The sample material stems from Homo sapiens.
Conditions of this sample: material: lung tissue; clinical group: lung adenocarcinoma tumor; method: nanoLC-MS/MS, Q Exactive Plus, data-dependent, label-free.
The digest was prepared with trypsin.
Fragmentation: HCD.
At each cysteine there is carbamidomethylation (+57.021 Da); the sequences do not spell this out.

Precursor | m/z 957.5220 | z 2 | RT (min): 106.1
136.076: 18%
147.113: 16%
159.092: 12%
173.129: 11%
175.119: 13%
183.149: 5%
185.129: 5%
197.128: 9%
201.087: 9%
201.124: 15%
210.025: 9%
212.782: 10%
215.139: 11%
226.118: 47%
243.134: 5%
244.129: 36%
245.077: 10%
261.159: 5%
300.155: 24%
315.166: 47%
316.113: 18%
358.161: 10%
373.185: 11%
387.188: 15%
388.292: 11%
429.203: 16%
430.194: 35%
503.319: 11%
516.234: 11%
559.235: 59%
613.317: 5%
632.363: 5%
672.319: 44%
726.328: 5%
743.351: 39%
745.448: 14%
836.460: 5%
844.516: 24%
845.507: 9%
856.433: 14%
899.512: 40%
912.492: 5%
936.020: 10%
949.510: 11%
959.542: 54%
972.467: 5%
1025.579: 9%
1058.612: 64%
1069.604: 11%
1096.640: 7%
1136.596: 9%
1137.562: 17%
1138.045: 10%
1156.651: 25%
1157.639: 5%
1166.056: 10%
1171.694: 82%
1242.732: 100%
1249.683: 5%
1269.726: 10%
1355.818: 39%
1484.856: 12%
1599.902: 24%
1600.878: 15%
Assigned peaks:
- 147.113: y1 +K
- 388.292: y3 +KL
- 503.319: y4 +D
- 632.363: y5 +E
- 745.448: y6 +L
- 844.516: y7 +V
- 959.542: y8 +D
- 1058.612: y9 +V
- 1171.694: y10 +L
- 1242.732: y11 +A
- 1355.818: y12 +L
- 1484.856: y13 +E
- 1599.902: y14 +D
- 244.129: b2 +(carb)-SL
- 315.166: b3 +A
- 430.194: b4 +D
- 559.235: b5 +E
- 672.319: b6 +L
- 743.351: b7 +A
- 856.433: b8 +L
- 226.118: b2-H2O
- 185.129: internal-LA
- 215.139: internal-EL-CO
- 243.134: internal-EL
- 245.077: internal-DE
- 300.155: internal-LAD
- 316.113: internal-ADE
- 358.161: internal-DEL
Sequence: (carb)-SLADELALVDVLEDKLK, confident, 99%
Chemical formula: C84H144N20O30
Calculated mass: 1913.0357 Da
Intensity explained: 69%
Bonds covered: 14 of 16
Precursor neutral mass: 1913.029 Da